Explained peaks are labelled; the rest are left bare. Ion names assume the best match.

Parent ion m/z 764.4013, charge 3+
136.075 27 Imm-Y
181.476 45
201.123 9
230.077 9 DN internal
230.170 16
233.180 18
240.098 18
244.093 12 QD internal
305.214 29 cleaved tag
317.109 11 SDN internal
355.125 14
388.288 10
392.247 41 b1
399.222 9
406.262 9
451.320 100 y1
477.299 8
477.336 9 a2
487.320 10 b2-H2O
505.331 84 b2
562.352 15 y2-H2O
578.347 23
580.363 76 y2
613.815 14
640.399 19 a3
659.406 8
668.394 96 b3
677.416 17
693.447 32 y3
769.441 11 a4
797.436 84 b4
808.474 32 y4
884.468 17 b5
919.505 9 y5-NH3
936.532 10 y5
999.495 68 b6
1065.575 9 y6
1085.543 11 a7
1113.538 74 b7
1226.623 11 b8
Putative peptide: (tmtpro)-SLYESDNLEQDLEK(tmtpro)
Reliability: 99%
Modified residues: a TMTpro tag on the N-terminus and a TMTpro tag on K14 | Molecular formula: C87[13C]14H161N19[15N]4O36 | Precursor error: -0.2 ppm | Matched intensity: 81% | Backbone bonds with an ion: 13 of 13 | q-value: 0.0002 | Source protein: Angiotensin-converting enzyme (Ace, P09470) | Position in protein: 832-845 | Neutral mass: 2290.182 Da | Order not fixed by the main ion series: none

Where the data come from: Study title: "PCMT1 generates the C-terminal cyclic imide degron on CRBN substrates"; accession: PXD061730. Organisms in this study: Homo sapiens and Mus musculus. Proteins were cut into peptides with trypsin. The instrument in this experiment was Orbitrap Eclipse; ions were fragmented by HCD.